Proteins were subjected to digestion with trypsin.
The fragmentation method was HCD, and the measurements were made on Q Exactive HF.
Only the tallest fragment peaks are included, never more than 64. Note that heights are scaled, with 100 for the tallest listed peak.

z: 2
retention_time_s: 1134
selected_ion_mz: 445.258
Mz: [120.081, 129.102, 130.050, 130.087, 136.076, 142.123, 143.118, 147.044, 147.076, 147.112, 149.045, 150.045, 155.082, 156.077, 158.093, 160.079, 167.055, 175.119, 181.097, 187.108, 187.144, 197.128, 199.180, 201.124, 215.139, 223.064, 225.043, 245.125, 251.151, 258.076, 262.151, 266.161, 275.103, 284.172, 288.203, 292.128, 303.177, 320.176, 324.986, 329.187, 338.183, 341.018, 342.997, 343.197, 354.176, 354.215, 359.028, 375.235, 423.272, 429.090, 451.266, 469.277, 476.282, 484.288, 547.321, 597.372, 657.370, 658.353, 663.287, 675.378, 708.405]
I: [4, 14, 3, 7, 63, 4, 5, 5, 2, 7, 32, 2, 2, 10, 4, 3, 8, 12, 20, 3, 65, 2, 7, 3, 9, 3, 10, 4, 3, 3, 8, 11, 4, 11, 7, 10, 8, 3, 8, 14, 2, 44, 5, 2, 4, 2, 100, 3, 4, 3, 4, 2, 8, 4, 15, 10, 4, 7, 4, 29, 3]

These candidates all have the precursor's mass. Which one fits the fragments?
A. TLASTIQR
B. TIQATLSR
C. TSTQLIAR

Answer: B
Matches (b and y ions) = 4 for A, 8 for B and 1 for C.

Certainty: 0.99
Assignments:
158.093: y1-NH3
175.119: y1
187.144: a2
197.128: b2-H2O
215.139: b2
245.125: y2-NH3
262.151: y2
329.187: y6-H2O^2+
343.197: b3
375.235: y3
476.282: y4
547.321: y5
657.370: y6-H2O
658.353: y6-NH3
675.378: y6